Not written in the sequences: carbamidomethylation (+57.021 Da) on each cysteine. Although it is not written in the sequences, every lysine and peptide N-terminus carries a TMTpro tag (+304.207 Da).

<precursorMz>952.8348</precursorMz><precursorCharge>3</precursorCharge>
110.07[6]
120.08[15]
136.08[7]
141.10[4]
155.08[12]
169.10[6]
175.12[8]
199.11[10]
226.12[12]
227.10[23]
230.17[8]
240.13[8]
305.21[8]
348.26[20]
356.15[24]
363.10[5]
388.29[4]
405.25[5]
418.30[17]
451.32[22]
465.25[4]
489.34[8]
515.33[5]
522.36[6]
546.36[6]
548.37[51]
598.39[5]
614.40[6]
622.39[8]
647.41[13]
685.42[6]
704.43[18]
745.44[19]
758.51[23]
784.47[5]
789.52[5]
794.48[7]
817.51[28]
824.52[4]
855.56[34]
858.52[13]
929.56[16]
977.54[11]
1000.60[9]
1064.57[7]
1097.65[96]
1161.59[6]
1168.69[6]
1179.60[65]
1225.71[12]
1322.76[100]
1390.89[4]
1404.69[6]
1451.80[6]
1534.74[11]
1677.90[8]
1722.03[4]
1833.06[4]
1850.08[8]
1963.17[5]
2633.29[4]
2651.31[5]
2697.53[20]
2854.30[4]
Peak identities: 175.12 -> y1 | 515.33 -> y4 | 614.40 -> y5 | 745.44 -> y6 | 858.52 -> y7 | 929.56 -> y8 | 1000.60 -> y9 | 1097.65 -> y10 | 1168.69 -> y11 | 1225.71 -> y12 | 1322.76 -> y13 | 1451.80 -> y14 | 1677.90 -> y16 | 418.30 -> b1 | 489.34 -> b2 | 546.36 -> b3 | 647.41 -> b4 | 704.43 -> b5 | 817.51 -> b6 | 977.54 -> b7 | 1064.57 -> b8 | 1179.60 -> b9 | 1534.74 -> b12 | 1161.59 -> b9-H2O | 789.52 -> a6 | 141.10 -> int(AP-CO) | 155.08 -> int(PG) | 169.10 -> int(AP) | 199.11 -> int(PE-CO) | 226.12 -> int(PGA) | 227.10 -> int(PE) | 240.13 -> int(APA) | 356.15 -> int(PEE) | 363.10 -> int(CSD) | 465.25 -> int(PGAPAA) | 305.21 -> tag ion
First choice: LAGTGLCSDPEEPGAPAAIMVNLLR
Assignment confidence: 99%
Also possible: none in contention
Modifications: only the fixed ones
Calculated mass: 2855.4846 Da
Matched intensity: 67%
Bonds covered: 21 of 24
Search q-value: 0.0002
Source protein: NLR family member X1 (Nlrx1, Q5FVQ8)
Location: 251-275
Precursor neutral mass: 2855.483 Da
Order not shown by the fragments: P10-E11, N22-L24

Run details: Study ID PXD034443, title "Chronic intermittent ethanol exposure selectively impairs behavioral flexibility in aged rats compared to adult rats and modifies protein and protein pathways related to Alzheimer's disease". In terms of species, the sample is from Rattus norvegicus. Sample details: material: hippocampus; time: young adult (8 weeks old at start); tmt mix: ethanol gavage and water gavage rats; fraction: 8. The sample was digested using trypsin. Run on Q Exactive HF.